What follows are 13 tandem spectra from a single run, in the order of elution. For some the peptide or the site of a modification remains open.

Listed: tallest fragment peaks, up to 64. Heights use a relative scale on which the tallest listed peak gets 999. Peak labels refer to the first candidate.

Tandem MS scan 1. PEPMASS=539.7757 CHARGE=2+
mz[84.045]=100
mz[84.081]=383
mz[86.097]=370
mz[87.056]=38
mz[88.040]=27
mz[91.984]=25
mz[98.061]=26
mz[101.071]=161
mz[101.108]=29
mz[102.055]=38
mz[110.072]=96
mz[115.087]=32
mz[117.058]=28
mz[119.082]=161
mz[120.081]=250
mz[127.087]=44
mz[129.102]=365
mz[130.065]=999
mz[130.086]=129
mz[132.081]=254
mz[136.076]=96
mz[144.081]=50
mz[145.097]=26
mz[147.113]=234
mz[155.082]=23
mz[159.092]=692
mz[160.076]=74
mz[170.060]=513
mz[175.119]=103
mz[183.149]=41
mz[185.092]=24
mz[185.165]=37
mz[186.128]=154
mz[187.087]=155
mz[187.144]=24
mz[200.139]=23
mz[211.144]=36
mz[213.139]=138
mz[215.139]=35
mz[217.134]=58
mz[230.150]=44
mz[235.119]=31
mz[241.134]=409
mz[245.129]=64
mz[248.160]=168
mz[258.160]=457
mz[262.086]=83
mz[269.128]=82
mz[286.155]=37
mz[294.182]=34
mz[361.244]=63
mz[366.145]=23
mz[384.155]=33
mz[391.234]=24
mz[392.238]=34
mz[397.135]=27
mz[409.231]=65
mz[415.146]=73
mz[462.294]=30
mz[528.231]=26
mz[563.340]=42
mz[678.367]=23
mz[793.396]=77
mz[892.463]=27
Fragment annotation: 84.081 [Imm-K-NH3]; 86.097 [Imm-L/I]; 88.040 [Imm-D]; 101.108 [Imm-K]; 129.102 [y_1-H2O]; 130.086 [y_1-NH3]; 147.113 [y_1]; 159.092 [Imm-W]; 230.150 [y_2-H2O]; 248.160 [y_2]; 258.160 [a_2]; 286.155 [b_2]; 361.244 [y_3]; 462.294 [y_4]; 563.340 [y_5]; 678.367 [y_6]; 793.396 [y_7]; 892.463 [y_8]
Shortlist:
  WVDN[Deamidated]TTLTK	0.99

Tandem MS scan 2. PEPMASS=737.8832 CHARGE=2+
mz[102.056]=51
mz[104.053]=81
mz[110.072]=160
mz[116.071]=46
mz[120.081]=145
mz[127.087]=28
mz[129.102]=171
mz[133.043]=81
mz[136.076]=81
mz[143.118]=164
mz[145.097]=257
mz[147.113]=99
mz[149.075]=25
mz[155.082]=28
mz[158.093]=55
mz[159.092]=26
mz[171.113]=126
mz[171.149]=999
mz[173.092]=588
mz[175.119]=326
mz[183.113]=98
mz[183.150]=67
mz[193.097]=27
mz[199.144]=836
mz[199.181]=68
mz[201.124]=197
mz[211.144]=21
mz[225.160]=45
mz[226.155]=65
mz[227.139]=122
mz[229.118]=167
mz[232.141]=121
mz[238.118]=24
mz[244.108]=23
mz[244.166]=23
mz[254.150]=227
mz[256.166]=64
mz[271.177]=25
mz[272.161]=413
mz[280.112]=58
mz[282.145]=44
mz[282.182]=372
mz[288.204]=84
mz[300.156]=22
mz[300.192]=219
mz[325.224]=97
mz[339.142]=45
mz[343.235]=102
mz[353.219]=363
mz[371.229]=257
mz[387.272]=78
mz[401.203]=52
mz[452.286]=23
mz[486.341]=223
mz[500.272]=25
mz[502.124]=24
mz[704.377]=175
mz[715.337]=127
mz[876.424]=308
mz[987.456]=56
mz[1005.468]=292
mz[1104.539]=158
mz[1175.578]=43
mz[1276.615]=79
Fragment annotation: 102.056 [Imm-E]; 143.118 [AV-CO internal]; 145.097 [TA-CO internal]; 155.082 [TA-H2O internal]; 158.093 [y_1-NH3]; 171.113 [AV internal]; 171.149 [a_2]; 173.092 [TA internal]; 175.119 [y_1]; 183.113 [VT-H2O internal]; 199.144 [b_2]; 201.124 [VT internal]; 229.118 [VE internal]; 254.150 [VTA-H2O internal]; 271.177 [y_2-NH3]; 272.161 [VTA internal]; 282.145 [AVE-H2O internal]; 282.182 [b_3-H2O]; 288.204 [y_2]; 300.156 [AVE internal]; 300.192 [b_3]; 343.235 [a_4]; 353.219 [b_4-H2O]; 371.229 [b_4]; 387.272 [y_3]; 401.203 [y_7-H2O++]; 452.286 [b_5-H2O]; 486.341 [y_4]; 704.377 [y_6]; 876.424 [y_8]; 987.456 [y_9-H2O]; 1005.468 [y_9]; 1104.539 [y_10]; 1175.578 [y_11]; 1276.615 [y_12]
Shortlist:
  VVTAVEGDCDVVLR	0.99

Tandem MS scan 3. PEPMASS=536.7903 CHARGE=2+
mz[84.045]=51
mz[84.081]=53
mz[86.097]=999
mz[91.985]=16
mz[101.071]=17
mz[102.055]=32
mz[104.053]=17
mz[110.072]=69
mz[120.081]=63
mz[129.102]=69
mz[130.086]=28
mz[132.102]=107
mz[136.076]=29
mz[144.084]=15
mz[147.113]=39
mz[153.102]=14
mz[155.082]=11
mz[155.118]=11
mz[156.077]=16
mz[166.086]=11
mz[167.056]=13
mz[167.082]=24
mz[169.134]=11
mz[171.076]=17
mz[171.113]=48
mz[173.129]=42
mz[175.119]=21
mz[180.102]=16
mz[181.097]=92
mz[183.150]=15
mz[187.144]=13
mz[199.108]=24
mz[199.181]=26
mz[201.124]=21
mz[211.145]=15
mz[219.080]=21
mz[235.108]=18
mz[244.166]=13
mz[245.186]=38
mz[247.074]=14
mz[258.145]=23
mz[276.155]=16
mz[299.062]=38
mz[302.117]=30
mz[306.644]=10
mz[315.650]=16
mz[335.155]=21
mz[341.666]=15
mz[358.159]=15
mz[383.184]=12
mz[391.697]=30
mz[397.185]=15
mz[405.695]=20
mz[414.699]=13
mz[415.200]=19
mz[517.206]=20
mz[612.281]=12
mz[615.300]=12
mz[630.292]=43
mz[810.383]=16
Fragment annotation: 84.045 [Imm-Q-NH3]; 86.097 [Imm-L/I]; 101.071 [Imm-Q]; 104.053 [Imm-M]; 132.102 [y_1]; 155.082 [PG internal]; 171.113 [PT-CO internal]; 181.097 [PT-H2O internal]; 183.150 [a_2]; 199.108 [PT internal]; 211.145 [b_2]; 245.186 [y_2]; 302.117 [PGM[Oxidation] internal]; 415.200 [b_4]; 517.206 [PGM[Oxidation]SQ internal]; 612.281 [b_6-H2O]; 630.292 [b_6]; 810.383 [b_8-H2O]
Shortlist:
  IPGM[Oxidation]SQPTIL	0.70
  other	0.30

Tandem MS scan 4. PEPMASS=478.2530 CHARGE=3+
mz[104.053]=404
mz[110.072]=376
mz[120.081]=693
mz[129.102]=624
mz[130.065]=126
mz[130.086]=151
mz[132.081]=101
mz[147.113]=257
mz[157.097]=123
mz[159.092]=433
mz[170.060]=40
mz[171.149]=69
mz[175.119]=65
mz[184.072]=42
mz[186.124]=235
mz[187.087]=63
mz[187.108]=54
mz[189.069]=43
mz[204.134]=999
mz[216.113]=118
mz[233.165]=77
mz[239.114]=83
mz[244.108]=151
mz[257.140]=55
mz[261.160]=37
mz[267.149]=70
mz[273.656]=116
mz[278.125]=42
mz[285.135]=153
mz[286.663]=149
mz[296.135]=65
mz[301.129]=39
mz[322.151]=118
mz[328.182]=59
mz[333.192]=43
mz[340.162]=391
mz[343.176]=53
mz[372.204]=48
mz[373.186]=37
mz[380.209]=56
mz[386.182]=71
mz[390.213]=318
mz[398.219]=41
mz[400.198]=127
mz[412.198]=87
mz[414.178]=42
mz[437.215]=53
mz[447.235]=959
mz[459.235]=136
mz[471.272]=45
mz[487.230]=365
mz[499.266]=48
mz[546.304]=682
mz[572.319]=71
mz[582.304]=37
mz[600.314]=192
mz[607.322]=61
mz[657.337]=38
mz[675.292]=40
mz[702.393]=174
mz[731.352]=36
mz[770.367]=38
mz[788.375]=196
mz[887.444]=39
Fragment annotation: 104.053 [Imm-M]; 110.072 [Imm-H]; 120.081 [Imm-F]; 129.102 [y_1-H2O]; 130.086 [y_1-NH3]; 147.113 [y_1]; 157.097 [GV internal]; 159.092 [Imm-W]; 186.124 [y_2-H2O]; 187.108 [y_2-NH3]; 189.069 [MG internal]; 204.134 [y_2]; 216.113 [GW-CO internal]; 233.165 [FL-CO internal]; 239.114 [TH internal]; 244.108 [GW internal]; 257.140 [HF-CO internal]; 261.160 [FL internal]; 273.656 [y_5++]; 285.135 [HF internal]; 301.129 [GWG internal]; 322.151 [b_3-H2O]; 340.162 [b_3]; 343.176 [VGW internal]; 372.204 [y_3-H2O]; 373.186 [y_3-NH3]; 386.182 [THF internal]; 390.213 [y_3]; 398.219 [HFL internal]; 400.198 [VGWG internal]; 447.235 [y_4]; 459.235 [a_4]; 487.230 [b_4]; 499.266 [THFL internal]; 546.304 [y_5]; 572.319 [a_5]; 582.304 [b_5-H2O]; 600.314 [b_5]; 702.393 [y_7]; 731.352 [b_6]; 770.367 [b_7-H2O]; 788.375 [b_7]; 887.444 [b_8]
Shortlist:
  TTHFLMGVVGWGK	0.99

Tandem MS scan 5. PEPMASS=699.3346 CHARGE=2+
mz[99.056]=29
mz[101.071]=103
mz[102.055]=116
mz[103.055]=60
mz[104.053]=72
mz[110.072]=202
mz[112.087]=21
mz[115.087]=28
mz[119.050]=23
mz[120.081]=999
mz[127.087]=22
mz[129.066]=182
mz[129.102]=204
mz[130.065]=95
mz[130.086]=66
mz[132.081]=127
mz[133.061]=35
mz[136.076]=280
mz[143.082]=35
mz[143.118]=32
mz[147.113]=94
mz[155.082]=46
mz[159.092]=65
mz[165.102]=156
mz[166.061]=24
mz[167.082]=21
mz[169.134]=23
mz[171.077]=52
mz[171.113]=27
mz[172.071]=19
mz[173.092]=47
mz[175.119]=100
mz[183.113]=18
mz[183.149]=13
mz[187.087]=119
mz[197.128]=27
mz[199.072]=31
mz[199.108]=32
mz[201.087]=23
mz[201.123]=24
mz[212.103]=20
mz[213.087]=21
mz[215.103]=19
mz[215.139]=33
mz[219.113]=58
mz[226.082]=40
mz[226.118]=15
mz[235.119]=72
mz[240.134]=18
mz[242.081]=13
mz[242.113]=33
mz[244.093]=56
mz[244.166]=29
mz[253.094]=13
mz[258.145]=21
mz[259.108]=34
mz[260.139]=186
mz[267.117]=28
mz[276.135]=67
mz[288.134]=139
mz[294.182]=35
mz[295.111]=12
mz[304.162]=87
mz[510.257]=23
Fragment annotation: 102.055 [Imm-E]; 120.081 [Imm-F]; 129.102 [y_1-H2O]; 130.086 [y_1-NH3]; 147.113 [y_1]; 159.092 [Imm-W]; 260.139 [a_2]; 288.134 [b_2]; 294.182 [y_2]; 510.257 [y_4]
Shortlist:
  TWAADTIESEFK	0.35
  other	0.65

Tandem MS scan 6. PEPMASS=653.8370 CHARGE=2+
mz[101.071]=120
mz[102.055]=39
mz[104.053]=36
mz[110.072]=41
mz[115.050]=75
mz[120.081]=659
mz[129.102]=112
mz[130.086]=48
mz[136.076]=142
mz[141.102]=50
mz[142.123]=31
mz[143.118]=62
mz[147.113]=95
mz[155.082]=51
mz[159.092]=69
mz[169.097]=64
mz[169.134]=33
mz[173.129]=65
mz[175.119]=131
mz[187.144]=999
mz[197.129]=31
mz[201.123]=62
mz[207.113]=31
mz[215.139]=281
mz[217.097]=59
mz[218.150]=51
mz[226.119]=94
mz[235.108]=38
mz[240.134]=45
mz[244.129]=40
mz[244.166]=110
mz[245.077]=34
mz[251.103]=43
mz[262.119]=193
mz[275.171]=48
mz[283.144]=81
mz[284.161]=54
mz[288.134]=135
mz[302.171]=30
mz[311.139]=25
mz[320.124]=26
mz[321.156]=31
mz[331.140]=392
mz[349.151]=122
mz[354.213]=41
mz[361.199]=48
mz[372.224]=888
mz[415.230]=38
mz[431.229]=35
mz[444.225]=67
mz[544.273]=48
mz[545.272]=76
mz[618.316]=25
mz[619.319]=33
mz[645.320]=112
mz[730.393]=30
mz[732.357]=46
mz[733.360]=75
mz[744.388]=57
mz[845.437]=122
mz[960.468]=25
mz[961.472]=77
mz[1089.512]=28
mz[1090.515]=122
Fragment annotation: 115.050 [b_1]; 120.081 [Imm-F]; 129.102 [y_1-H2O]; 130.086 [y_1-NH3]; 147.113 [y_1]; 155.082 [PG internal]; 187.144 [LT-CO internal]; 197.129 [LT-H2O internal]; 201.123 [y_2-NH3]; 207.113 [FS-CO internal]; 215.139 [LT internal]; 217.097 [FS-H2O internal]; 218.150 [y_2]; 226.119 [PGA internal]; 235.108 [FS internal]; 262.119 [b_2]; 275.171 [y_3]; 284.161 [SLT-H2O internal]; 302.171 [SLT internal]; 321.156 [a_3]; 331.140 [b_3-H2O]; 349.151 [b_3]; 354.213 [y_4-H2O]; 372.224 [y_4]; 444.225 [b_4-H2O]; 544.273 [y_6]; 545.272 [b_5-H2O]; 645.320 [y_7]; 744.388 [y_8]; 845.437 [y_9]; 1089.512 [b_11]
Shortlist:
  [Carbamyl]-AFSLTVTGDPGAK	0.85
  other	0.15

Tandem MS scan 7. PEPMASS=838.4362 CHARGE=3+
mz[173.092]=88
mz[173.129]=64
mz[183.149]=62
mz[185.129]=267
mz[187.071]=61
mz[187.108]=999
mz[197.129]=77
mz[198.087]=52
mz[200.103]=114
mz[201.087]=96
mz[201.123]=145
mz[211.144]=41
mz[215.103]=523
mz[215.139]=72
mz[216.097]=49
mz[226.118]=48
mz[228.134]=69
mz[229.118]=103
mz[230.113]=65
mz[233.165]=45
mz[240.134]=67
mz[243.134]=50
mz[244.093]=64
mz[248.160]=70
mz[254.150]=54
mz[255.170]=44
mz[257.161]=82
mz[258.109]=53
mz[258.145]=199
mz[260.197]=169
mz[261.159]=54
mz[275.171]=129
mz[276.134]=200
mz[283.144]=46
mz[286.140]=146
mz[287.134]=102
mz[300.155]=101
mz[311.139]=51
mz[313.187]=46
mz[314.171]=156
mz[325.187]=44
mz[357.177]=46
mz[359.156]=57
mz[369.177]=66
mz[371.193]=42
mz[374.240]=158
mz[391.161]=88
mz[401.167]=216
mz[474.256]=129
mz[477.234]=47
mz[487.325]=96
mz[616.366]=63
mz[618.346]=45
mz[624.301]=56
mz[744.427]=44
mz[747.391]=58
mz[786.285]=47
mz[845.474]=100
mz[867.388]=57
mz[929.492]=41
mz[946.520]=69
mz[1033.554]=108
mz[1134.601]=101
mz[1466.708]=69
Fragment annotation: 185.129 [b_2]; 257.161 [y_2-H2O]; 258.145 [y_2-NH3]; 275.171 [y_2]; 287.134 [SAQ internal]; 313.187 [AQL internal]; 314.171 [b_3]; 357.177 [QDL internal]; 359.156 [TQE internal]; 371.193 [QEL internal]; 374.240 [y_3]; 391.161 [FQD internal]; 477.234 [b_4]; 487.325 [y_4]; 616.366 [y_5]; 624.301 [b_5]; 744.427 [y_6]; 845.474 [y_7]; 867.388 [b_7]; 929.492 [y_8-NH3]; 946.520 [y_8]; 1033.554 [y_9]; 1134.601 [y_10]
Shortlist:
  LAQ[Deamidated]YFQDLSAQLTSTTQELVQK	0.98

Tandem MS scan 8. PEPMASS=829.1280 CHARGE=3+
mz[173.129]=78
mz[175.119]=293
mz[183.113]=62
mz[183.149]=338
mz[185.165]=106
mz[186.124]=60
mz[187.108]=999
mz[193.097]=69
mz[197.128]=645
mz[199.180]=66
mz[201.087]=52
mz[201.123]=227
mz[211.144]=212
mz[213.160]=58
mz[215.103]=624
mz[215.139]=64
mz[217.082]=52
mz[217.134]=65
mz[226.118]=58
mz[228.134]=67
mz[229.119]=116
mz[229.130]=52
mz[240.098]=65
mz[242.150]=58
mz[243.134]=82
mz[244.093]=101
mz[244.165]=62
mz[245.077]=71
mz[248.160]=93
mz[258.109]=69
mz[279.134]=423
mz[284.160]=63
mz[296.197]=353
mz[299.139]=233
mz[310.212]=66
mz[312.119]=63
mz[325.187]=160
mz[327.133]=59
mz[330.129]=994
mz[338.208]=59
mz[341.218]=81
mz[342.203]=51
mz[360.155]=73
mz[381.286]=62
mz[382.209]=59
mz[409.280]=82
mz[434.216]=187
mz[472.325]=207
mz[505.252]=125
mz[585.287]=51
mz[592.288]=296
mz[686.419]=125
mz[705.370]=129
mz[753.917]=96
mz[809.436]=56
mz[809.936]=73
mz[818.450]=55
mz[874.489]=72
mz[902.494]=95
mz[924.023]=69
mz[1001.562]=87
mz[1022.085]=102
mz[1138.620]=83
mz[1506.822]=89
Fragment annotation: 173.129 [VT-CO internal]; 175.119 [y_1]; 183.113 [VT-H2O internal]; 183.149 [LP-CO internal]; 185.165 [VL-CO internal]; 187.108 [a_2]; 197.128 [PV internal]; 201.123 [VT internal]; 211.144 [LP internal]; 213.160 [VL internal]; 215.103 [b_2]; 215.139 [IT internal]; 217.082 [TD internal]; 229.119 [DL internal]; 242.150 [LQ internal]; 296.197 [PVV internal]; 310.212 [LPV internal]; 312.119 [b_3-H2O]; 330.129 [b_3]; 341.218 [VLQ internal]; 409.280 [LPVV internal]; 472.325 [y_4]; 686.419 [y_6]; 753.917 [y_14++]; 809.436 [y_15-NH3++]; 809.936 [y_15-NH3++ iso1]; 874.489 [y_16++]; 902.494 [y_8]; 924.023 [y_17++]; 1001.562 [y_9]; 1022.085 [y_19++]; 1138.620 [y_10]; 1506.822 [y_14]
Shortlist:
  N[Deamidated]VDLPVVLQGPITHVTDVDAILR	0.95

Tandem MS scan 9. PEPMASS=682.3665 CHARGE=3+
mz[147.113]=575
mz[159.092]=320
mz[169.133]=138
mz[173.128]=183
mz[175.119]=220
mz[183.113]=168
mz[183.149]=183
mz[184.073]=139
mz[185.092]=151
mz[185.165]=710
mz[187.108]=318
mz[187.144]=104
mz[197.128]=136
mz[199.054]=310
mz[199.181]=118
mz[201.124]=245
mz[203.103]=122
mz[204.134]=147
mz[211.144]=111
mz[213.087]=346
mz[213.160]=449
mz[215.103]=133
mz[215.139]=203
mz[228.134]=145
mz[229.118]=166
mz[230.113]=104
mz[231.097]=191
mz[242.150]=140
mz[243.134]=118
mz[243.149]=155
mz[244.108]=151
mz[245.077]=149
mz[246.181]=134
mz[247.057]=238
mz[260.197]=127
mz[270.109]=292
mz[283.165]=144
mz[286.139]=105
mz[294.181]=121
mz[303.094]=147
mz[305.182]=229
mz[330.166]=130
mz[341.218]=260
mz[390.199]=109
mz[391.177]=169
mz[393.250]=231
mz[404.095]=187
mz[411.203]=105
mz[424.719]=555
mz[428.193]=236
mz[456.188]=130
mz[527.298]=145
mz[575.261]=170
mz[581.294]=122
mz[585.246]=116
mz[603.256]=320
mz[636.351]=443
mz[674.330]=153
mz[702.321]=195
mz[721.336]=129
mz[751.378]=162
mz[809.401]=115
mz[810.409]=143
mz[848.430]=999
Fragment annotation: 147.113 [y_1]; 159.092 [Imm-W]; 185.165 [a_2]; 197.128 [y_3++]; 213.160 [b_2]; 246.181 [y_2]; 270.109 [PDG internal]; 330.166 [TEV internal]; 341.218 [b_3]; 391.177 [GWF internal]; 393.250 [y_3]; 424.719 [y_7++]; 456.188 [PDGW internal]; 527.298 [b_4]; 603.256 [PDGWF internal]; 636.351 [y_5]; 702.321 [PDGWFV internal]; 751.378 [y_6]; 848.430 [y_7]
Shortlist:
  VIQWLQ[Deamidated]TEVVPDGWFVK	0.40
  VIQWLQTEVVPDGWFVK with an M+1 precursor	0.35
  other	0.25

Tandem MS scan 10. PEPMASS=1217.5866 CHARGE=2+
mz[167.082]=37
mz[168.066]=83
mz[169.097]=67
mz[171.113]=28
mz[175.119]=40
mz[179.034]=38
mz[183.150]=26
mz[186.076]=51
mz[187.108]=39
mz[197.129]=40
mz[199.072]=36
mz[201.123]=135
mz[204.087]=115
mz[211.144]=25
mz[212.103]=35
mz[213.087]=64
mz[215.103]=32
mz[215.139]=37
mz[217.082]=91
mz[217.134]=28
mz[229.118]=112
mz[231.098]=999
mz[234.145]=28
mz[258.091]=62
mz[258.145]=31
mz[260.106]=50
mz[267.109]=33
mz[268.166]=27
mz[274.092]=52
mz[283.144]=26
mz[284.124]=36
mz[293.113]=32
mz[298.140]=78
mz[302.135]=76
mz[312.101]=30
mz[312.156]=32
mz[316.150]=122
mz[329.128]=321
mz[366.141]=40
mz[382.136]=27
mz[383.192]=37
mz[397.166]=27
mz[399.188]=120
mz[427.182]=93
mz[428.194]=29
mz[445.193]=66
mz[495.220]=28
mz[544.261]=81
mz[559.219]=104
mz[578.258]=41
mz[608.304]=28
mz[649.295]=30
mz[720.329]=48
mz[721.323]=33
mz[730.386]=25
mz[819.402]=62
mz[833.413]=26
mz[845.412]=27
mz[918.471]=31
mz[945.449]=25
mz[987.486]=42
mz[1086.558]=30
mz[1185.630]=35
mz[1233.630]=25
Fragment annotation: 169.097 [PA internal]; 171.113 [GI internal]; 183.150 [IP-CO internal]; 199.072 [SE-H2O internal]; 201.123 [a_2]; 211.144 [IP internal]; 213.087 [y_2-H2O]; 217.082 [SE internal]; 229.118 [b_2]; 231.098 [y_2]; 258.091 [C[Carbamidomethyl]P internal]; 260.106 [VC[Carbamidomethyl] internal]; 268.166 [PGI internal]; 284.124 [y_3-H2O]; 298.140 [b_3-H2O]; 302.135 [y_3]; 316.150 [b_3]; 329.128 [C[Carbamidomethyl]PA internal]; 383.192 [GIPD internal]; 399.188 [y_4]; 427.182 [b_4-H2O]; 428.194 [VC[Carbamidomethyl]PA internal]; 445.193 [b_4]; 544.261 [b_5]; 559.219 [y_5]; 578.258 [PDHLD internal]; 649.295 [PDHLDA internal]; 845.412 [b_8]
Shortlist:
  DISEVFPGIPDHLDAAVVC[Carbamidomethyl]PAPD	0.90

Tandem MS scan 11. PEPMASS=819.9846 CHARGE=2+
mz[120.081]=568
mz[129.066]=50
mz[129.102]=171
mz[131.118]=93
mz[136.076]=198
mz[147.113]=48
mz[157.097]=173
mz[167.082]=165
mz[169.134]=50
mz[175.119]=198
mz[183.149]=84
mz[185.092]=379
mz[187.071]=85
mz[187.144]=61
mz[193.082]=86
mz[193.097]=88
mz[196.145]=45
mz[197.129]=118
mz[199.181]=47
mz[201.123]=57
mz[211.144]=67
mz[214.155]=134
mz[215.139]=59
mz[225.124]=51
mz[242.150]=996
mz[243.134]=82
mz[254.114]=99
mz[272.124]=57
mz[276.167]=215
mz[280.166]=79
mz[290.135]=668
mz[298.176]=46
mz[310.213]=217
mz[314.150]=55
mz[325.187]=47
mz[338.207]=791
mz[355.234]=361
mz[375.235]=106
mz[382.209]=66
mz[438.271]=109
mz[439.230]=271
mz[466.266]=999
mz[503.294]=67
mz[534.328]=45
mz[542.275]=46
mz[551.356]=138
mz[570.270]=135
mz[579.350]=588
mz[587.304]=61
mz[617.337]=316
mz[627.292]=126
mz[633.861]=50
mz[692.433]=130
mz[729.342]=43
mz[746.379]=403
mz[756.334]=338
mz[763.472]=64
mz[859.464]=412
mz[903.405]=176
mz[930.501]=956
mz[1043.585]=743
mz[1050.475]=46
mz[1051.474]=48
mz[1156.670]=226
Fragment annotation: 175.119 [y_1]; 201.123 [VT internal]; 214.155 [a_2]; 215.139 [LQ[Deamidated]-CO internal]; 225.124 [b_2-NH3]; 242.150 [b_2]; 243.134 [LQ[Deamidated] internal]; 276.167 [y_2]; 338.207 [b_3-NH3]; 355.234 [b_3]; 375.235 [y_3]; 466.266 [b_4-NH3]; 503.294 [y_4]; 579.350 [b_5-NH3]; 617.337 [y_5]; 633.861 [y_11-H2O++]; 692.433 [b_6-NH3]; 746.379 [y_6]; 763.472 [b_7-NH3]; 859.464 [y_7]; 930.501 [y_8]; 1043.585 [y_9]; 1156.670 [y_10]
Shortlist:
  QILQIIALQ[Deamidated]NQVTR	0.98

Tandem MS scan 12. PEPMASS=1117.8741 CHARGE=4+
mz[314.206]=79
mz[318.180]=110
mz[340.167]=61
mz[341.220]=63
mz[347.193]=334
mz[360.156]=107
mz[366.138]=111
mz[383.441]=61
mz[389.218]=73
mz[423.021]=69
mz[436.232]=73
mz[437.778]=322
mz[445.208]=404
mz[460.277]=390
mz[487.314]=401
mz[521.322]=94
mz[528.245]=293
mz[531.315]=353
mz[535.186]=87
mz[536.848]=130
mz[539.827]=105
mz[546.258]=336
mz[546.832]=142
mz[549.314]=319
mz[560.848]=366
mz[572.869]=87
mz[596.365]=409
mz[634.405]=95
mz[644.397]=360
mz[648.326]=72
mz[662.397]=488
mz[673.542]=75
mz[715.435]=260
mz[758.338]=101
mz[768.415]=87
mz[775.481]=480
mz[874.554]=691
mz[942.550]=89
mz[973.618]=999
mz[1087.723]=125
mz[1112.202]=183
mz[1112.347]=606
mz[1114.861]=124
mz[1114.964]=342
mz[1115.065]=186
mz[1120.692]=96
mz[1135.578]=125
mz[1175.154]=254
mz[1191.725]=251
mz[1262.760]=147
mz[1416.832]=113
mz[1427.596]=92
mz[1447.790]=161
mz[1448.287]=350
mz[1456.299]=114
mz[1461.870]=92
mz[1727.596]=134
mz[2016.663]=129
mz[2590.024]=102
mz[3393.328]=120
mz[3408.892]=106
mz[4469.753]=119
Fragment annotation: 318.180 [VFA internal]; 341.220 [NLI internal]; 347.193 [y_3]; 389.218 [FLQ internal]; 436.232 [LAHN internal]; 437.778 [b_8++]; 445.208 [FPAE internal]; 460.277 [y_4]; 487.314 [b_9++]; 521.322 [a_5]; 531.315 [y_5]; 546.258 [PAEFT internal]; 549.314 [b_5]; 560.848 [b_10++]; 596.365 [b_11++]; 634.405 [a_6]; 644.397 [y_6]; 662.397 [b_6]; 715.435 [y_7]; 775.481 [b_7]; 874.554 [b_8]; 973.618 [b_9]; 1120.692 [b_10]; 1175.154 [y_21++]; 1191.725 [b_11]; 1262.760 [b_12]; 1447.790 [y_26++]; 1448.287 [y_26++ iso1]
Shortlist:
  ILAHNLIVVFAAYFPAEFTPEIHLSVDKFLQQVALALAEK with an M+2 precursor	0.90

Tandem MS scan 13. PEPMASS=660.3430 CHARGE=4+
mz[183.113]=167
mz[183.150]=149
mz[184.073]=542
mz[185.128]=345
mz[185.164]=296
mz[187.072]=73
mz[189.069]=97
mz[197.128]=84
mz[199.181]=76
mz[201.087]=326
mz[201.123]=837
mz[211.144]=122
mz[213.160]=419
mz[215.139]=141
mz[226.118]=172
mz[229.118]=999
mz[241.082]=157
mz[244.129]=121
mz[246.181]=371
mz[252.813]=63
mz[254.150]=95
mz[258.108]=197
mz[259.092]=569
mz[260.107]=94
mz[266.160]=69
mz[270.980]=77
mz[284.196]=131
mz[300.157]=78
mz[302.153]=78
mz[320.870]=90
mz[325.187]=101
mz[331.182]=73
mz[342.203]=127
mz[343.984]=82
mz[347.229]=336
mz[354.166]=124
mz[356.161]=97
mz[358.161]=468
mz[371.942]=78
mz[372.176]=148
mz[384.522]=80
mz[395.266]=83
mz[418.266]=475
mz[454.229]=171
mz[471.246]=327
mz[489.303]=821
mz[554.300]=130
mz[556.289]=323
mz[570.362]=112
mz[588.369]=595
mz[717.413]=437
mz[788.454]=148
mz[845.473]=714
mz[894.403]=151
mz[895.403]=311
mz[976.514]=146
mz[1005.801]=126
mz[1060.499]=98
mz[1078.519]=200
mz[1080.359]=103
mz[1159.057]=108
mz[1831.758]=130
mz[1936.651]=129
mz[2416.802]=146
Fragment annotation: 201.123 [y_4-NH3++]; 226.118 [AAT-H2O internal]; 244.129 [AAT internal]; 246.181 [y_2]; 258.108 [GAE internal]; 260.107 [MGA internal]; 284.196 [AIV internal]; 300.157 [AEV internal]; 302.153 [LMG internal]; 342.203 [IVE internal]; 347.229 [y_3]; 354.166 [EEL-H2O internal]; 358.161 [VEE internal]; 372.176 [EEL internal]; 418.266 [y_4]; 471.246 [IVEE internal]; 489.303 [y_5]; 570.362 [y_6-H2O]; 588.369 [y_6]; 717.413 [y_7]; 788.454 [y_8]; 845.473 [y_9]; 894.403 [b_9]; 895.403 [b_9 iso1]; 976.514 [y_10]; 1078.519 [b_11]
Shortlist:
  GPGTSFEFALAIVEELMGAEVAATVK with an M+1 precursor	0.90

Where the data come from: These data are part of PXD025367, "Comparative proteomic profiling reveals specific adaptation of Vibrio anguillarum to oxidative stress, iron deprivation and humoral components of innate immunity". The study examines how the fish pathogen Vibrio anguillarum adapts its proteome to conditions mimicking vibriosis: growth phase, oxidative stress, iron limitation and exposure to salmon serum (complement). Cell pellets and secretomes were profiled by label-free proteomics. Sample conditions: organism: Vibrio anguillarum. Cleavage enzyme: trypsin. Run on Q Exactive, fragmented with HCD.